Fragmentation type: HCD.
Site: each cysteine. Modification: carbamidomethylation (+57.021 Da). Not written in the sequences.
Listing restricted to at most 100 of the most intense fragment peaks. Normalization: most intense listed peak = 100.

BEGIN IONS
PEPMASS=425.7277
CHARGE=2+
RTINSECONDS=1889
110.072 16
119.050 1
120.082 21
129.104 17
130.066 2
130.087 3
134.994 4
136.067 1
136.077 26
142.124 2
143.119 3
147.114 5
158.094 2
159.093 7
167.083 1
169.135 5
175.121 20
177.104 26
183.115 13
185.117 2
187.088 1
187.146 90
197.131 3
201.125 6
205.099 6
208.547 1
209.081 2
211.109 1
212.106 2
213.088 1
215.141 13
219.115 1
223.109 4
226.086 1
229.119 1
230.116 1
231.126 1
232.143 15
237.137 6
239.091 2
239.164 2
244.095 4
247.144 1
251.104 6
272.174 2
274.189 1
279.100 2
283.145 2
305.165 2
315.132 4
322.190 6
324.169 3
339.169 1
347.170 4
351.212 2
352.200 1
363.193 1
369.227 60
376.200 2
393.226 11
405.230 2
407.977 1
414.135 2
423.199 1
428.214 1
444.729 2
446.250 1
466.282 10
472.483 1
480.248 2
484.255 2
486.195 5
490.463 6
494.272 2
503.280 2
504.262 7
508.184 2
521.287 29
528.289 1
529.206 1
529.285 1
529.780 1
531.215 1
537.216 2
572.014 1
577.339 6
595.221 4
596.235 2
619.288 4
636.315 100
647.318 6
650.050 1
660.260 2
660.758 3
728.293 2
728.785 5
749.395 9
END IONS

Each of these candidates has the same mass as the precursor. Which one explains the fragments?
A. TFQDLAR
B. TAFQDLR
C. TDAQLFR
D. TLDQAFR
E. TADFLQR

Answer D: TLDQAFR. Matching the b and y ions to the spectrum gives 2 for A, 2 for B, 3 for C, 7 for D and 2 for E.

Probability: 99%
Ion assignments:
- imm(F), 120.082
- y1-17, 158.094
- y1, 175.121
- a2, 187.146
- b2-18, 197.131
- int. LD-28, 201.125
- b2, 215.141
- int. AF, 219.115
- int. LD, 229.119
- int. DQ, 244.095
- y2-17, 305.165
- int. DQA, 315.132
- y2, 322.190
- y3-17, 376.200
- y3, 393.226
- y4-18, 503.280
- y4-17, 504.262
- y4, 521.287
- y5-17, 619.288
- y5, 636.315
- y6, 749.395